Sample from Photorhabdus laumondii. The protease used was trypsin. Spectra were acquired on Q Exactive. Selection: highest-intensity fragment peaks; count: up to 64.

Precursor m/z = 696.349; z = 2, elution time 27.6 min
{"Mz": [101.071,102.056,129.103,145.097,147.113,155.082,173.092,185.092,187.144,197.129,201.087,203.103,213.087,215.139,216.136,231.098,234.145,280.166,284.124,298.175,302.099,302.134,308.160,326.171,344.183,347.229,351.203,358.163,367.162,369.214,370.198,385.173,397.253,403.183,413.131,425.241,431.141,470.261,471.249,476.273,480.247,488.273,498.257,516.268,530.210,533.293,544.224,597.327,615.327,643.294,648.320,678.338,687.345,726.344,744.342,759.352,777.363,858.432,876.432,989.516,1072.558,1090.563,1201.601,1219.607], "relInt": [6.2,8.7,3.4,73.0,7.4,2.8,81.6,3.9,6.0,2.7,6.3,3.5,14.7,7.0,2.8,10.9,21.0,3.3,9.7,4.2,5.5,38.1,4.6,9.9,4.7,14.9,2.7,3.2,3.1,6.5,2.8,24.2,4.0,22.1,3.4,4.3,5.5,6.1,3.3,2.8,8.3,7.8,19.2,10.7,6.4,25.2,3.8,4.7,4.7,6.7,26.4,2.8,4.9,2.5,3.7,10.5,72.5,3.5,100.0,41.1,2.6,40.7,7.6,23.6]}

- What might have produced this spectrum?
  #1 TAETLVEDGEISK | 0.99

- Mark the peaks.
  876.43 y8 | 173.09 b2 | 145.10 a2 | 777.36 y7 | 989.52 y9 | 1090.56 y10 | 302.13 b3 | 648.32 y6 | 533.29 y5 | 385.17 b4-H2O | 1219.61 y11 | 403.18 b4 | 234.15 y2 | 498.26 b5-H2O | 347.23 y3 | 213.09 int(ET-H2O) | 231.10 int(ET) | 516.27 b5 | 759.35 y7-H2O | 326.17 int(ETL-H2O) | 284.12 b3-H2O | 102.06 imm(E) | 488.27 a5 | 1201.60 y11-H2O | 147.11 y1 | 215.14 int(TL) | 201.09 int(AE) | 187.14 int(TL-CO) | 431.14 int(EDGE) | 302.10 int(EDG) | 687.35 precursor-H2O²⁺ | 597.33 b6-H2O | 344.18 int(ETL) | 203.10 int(ET-CO) | 129.10 y1-H2O | 216.14 y2-H2O | 476.27 y4 | 155.08 b2-H2O | 197.13 int(TL-H2O) | 1072.56 y10-H2O

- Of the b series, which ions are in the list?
  b2, b3, b4 and b5.

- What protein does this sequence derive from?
  Immunity protein (GPY51_16165, A0A6L9JND4), residues 14 to 26.

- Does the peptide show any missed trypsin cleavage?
  None were missed.